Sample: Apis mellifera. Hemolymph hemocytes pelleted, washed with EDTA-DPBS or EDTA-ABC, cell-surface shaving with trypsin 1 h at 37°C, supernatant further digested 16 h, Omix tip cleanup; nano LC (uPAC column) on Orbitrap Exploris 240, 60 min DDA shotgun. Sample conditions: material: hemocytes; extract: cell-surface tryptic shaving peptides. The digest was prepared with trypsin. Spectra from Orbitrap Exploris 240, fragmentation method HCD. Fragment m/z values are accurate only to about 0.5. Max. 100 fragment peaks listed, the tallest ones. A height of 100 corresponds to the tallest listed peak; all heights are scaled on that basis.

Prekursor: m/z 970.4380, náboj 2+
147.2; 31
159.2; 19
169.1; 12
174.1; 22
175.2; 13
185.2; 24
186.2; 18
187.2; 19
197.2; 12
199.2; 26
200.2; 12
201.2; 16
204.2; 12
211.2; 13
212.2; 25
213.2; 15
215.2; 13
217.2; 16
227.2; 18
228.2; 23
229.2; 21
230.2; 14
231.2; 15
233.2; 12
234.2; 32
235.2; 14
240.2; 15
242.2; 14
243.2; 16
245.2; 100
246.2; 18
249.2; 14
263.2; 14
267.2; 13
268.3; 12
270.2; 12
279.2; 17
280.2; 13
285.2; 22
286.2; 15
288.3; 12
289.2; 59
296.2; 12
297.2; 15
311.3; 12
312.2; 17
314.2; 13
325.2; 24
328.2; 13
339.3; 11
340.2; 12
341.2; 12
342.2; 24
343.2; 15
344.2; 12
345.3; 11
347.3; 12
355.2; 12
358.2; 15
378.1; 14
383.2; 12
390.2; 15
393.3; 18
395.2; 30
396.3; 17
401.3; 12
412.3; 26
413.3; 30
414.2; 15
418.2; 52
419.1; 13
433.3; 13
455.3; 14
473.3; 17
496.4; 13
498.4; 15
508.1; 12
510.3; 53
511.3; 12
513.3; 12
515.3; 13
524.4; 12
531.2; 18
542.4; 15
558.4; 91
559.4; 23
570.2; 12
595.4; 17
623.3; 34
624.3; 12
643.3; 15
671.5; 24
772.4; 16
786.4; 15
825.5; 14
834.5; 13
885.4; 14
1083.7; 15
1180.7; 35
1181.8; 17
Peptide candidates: {"DDFQHELN[Deamidated]DFGIDFVK": "80%", "something else": "20%"}
Fragment assignments: 558.4 [b9²⁺]; 147.2 [y1]; 228.2 [y2-H2O]; 393.3 [y3]; 772.4 [b6]; 643.3 [b5]; 231.2 [b2]; 378.1 [b3]; 885.4 [b7]; 825.5 [y7]; 508.1 [y4]